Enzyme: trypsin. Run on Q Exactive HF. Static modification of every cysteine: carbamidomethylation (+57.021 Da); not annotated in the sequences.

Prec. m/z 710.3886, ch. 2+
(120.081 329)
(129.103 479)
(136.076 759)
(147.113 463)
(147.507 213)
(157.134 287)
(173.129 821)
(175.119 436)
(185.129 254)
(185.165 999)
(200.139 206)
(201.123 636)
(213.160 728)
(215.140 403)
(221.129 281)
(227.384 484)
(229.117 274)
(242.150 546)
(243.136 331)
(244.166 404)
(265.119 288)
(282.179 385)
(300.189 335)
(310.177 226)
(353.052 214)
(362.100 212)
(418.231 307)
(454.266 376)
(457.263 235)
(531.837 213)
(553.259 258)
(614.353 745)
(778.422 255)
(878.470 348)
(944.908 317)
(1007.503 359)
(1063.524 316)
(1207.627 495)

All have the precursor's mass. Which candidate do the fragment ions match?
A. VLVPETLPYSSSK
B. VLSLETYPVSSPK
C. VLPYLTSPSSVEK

B fits best. How many b and y ions match? 3 for A, 9 for B and 3 for C.

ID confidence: 99%
Assigned peaks: 185.17 a2 | 173.13 internal-LS-28 | 136.08 imm Y | 614.35 y6 | 213.16 b2 | 201.12 internal-LS | 1207.63 y11 | 129.10 y1-18 | 147.11 y1 | 244.17 y2 | 215.14 internal-LE-28 | 282.18 b3-18 | 1007.50 y9 | 878.47 y8 | 300.19 b3 | 243.14 internal-LE | 418.23 y4 | 265.12 internal-TY